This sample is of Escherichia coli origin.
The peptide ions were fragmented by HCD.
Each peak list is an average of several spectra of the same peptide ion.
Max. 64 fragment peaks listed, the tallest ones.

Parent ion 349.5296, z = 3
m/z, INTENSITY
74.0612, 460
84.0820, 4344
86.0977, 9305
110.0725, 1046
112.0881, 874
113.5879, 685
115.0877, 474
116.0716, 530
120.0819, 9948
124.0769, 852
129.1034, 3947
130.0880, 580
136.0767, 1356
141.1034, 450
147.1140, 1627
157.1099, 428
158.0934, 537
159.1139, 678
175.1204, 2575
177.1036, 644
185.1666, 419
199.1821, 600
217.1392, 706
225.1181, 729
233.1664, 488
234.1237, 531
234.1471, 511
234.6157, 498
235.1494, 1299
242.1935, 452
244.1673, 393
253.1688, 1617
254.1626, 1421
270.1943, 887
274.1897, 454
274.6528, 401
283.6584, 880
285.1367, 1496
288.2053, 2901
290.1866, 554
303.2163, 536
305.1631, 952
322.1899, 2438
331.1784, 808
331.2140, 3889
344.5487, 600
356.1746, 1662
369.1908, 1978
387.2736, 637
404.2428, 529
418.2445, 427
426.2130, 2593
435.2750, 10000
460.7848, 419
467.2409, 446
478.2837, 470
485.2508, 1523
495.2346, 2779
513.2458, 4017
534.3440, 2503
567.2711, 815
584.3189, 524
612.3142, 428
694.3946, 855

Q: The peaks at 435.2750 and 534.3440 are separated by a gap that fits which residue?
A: Difference 99.0690, in line with valine (V) (residue mass 99.0684).

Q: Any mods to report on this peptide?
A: None.

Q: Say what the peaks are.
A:
* 322.1899 = y2
* 435.2750 = y3
* 534.3440 = y4
* 254.1626 = b2
* 369.1908 = b3
* 426.2130 = b4
* 513.2458 = b5
* 612.3142 = b6
* 305.1631 = y2-NH3
* 418.2445 = y3-NH3
* 495.2346 = b5-H2O
* 485.2508 = a5
* 584.3189 = a6
* 270.1943 = IR internal
* 86.0977 = Imm-L/I
* 112.0881 = Imm-R-NH3
* 120.0819 = Imm-F

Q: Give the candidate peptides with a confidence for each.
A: RPDGSVIRF
How sure: high

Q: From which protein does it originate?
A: Large ribosomal subunit protein uL14 (rplN, P0ADY3), residues 71 to 79.

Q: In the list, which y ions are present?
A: y2, y3 and y4.